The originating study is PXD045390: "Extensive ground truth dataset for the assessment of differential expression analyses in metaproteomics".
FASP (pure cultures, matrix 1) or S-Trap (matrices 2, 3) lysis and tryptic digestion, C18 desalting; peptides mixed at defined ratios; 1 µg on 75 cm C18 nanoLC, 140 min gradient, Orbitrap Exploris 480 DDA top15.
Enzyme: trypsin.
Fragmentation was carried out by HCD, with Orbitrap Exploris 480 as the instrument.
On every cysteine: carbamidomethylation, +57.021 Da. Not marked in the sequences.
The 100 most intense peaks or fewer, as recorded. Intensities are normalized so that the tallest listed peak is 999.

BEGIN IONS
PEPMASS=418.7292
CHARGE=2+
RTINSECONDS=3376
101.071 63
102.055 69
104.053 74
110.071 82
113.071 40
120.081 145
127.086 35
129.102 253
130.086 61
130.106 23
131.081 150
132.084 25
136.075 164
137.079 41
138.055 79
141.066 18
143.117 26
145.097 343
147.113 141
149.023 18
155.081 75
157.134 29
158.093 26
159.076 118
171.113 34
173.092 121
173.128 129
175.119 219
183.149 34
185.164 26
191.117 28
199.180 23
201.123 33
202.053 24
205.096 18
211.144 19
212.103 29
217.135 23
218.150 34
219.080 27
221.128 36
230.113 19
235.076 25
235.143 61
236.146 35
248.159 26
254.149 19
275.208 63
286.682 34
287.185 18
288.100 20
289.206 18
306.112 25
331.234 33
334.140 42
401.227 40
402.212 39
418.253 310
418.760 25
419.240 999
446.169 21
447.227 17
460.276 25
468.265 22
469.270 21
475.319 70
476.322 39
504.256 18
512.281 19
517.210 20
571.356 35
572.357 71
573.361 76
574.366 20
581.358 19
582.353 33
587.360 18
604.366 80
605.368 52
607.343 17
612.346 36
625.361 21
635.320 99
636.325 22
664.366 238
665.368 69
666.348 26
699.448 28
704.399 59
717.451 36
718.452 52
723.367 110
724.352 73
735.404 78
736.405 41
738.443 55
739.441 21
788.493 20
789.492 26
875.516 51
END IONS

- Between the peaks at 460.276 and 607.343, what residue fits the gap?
  Measured gap 147.067 versus residue mass 147.068: a match to phenylalanine (F).

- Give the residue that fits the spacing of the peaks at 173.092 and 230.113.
  For a gap of 57.021, the match is glycine (G), with residue mass 57.021.

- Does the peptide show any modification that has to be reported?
  Negative.

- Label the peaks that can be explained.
  147.113 y1, 218.150 y2, 331.234 y3, 460.276 y4, 607.343 y5, 664.366 y6, 735.404 y7, 173.092 b2, 230.113 b3, 129.102 y1-H2O, 130.086 y1-NH3, 201.123 y2-NH3, 155.081 b2-H2O, 212.103 b3-H2O, 145.097 a2, 334.140 GFE internal, 102.055 immonium E, 120.081 immonium F, 130.106 y1-H2O isotope, 665.368 y6 isotope, 736.405 y7 isotope

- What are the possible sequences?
  1. TAGFELAK - confident

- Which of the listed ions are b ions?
  b2 and b3.

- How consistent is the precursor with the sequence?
  theoretical_mz=418.7293; error=-0.1 ppm.

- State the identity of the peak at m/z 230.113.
  m/z 230.113 represents b3, namely the first 3 residues (TAG), charge 1+.